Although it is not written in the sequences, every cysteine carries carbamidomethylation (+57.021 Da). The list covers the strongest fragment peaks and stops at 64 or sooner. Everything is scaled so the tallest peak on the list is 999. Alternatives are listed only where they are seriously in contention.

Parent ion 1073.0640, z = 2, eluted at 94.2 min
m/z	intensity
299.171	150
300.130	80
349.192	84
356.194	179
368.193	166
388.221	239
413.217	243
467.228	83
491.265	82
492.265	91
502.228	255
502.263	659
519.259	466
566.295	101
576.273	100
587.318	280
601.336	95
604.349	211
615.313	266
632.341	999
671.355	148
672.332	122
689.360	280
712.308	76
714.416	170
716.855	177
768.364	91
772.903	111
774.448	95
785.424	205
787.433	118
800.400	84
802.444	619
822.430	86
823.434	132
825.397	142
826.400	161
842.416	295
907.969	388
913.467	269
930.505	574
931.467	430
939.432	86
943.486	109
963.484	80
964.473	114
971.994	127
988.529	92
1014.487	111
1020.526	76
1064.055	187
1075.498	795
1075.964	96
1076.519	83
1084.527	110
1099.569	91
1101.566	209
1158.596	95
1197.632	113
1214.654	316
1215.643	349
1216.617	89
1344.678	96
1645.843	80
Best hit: AGLNYIGLQGNIGCLVNGAGLA, high, 99%
Modified residues: only the fixed ones; Formula: C93H153N27O29S; Calculated mass: 2144.1048 Da; Precursor mass error: +4.0 ppm; Explained intensity: 57%; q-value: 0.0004; Observed mass: 2144.113 Da
Annotated peaks: {"299.171": "int. GLQ", "300.130": "int. QGN", "356.194": "b4", "388.221": "y5", "413.217": "int. LQGN", "491.265": "a5", "502.228": "b5-NH3", "502.263": "y6", "519.259": "b5", "601.336": "y7", "604.349": "a6", "615.313": "b6-NH3", "632.341": "b6", "671.355": "b7-H2O", "672.332": "b7-NH3", "689.360": "b7", "714.416": "y8", "774.448": "a8", "785.424": "b8-NH3", "802.444": "b8", "930.505": "b9", "931.467": "y10", "1064.055": "precursor-H2O 2+", "1101.566": "b11", "1158.596": "y12", "1197.632": "b12-NH3", "1214.654": "b12"}

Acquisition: The sample comes from Adineta vaga. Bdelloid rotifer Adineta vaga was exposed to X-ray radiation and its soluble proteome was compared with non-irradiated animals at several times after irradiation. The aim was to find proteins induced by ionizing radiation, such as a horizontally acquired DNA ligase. The digest was prepared with trypsin. These spectra were measured on timsTOF Pro.